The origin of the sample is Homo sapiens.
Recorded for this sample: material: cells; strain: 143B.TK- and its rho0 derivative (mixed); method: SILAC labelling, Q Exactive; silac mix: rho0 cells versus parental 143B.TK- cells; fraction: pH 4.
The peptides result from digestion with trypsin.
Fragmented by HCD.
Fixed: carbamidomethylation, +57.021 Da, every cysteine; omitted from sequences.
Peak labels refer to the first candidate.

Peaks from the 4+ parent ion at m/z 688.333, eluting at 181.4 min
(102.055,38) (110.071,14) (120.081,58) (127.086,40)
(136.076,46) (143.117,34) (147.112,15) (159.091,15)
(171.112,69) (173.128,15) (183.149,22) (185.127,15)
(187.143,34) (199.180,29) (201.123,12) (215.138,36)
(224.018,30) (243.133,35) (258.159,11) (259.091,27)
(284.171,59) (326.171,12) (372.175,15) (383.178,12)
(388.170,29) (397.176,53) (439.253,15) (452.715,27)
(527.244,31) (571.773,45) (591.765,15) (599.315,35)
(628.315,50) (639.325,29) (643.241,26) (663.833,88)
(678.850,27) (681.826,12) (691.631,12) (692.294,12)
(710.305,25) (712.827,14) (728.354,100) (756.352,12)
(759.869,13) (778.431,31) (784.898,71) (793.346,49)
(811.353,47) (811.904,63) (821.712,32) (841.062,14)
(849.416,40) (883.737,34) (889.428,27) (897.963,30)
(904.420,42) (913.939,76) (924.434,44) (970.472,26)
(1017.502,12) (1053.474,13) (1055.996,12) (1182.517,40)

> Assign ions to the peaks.
147.112  y1 +K
284.171  y2 +H
756.352  y7
571.773  y11^2
628.315  y12^2 +L
663.833  y13^2 +A
728.354  y14^2 +E
784.898  y15^2 +L
849.416  y16^2 +E
913.939  y17^2 +E
970.472  y18^2 +I
710.305  b6
811.353  b7 +T
924.434  b8 +I
1053.474  b9 +E
527.244  b9^2
1182.517  b10 +E
591.765  b10^2
712.827  b12^2 +LE
692.294  b6-18
793.346  b7-18
397.176  b7-18^2
143.117  internal LG-28
171.112  internal LG
173.128  internal SL-28
185.127  internal AL
187.143  internal TI-28
201.123  internal SL
215.138  internal TI
243.133  internal IE
259.091  internal EE
372.175  internal IEE
102.055  immonium E
110.071  immonium H

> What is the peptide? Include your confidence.
VHEENTTIEELEALGESLGKGDDHK (99%)

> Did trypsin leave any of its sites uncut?
1: after K20.

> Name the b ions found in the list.
b6, b7, b8, b9, b10 and b12.

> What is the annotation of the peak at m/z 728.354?
At m/z 728.354 the ion is y14^2, which denotes the last 14 residues (EALGESLGKGDDHK), charge 2+.